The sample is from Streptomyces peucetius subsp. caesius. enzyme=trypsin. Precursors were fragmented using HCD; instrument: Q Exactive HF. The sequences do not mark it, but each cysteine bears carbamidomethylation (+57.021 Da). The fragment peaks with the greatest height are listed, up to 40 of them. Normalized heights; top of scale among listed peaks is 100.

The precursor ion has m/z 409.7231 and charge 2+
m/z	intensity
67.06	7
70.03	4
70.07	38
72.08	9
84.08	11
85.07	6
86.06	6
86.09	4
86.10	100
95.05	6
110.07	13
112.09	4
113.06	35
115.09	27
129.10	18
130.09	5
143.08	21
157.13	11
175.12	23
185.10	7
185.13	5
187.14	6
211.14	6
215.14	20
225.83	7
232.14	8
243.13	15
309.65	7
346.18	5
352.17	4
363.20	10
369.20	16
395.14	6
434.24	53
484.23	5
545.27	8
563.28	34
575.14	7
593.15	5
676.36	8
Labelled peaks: 86.10: immonium L/I | 434.24: y4+ | 563.28: y5+ | 115.09: a2+ | 175.12: y1+ | 143.08: b2+ | 215.14: LE-CO internal | 243.13: LE internal | 157.13: AL-CO internal | 363.20: y3+ | 545.27: y5-H2O+ | 676.36: y6+ | 185.13: AL internal | 112.09: immonium R-NH3
Peptide: AALEATSR
Certainty: high
Mods: none | Calculated monoisotopic mass: 817.4294 Da | Explained intensity: 58% | Bonds covered: 5 of 7 | Measured neutral mass: 817.432 Da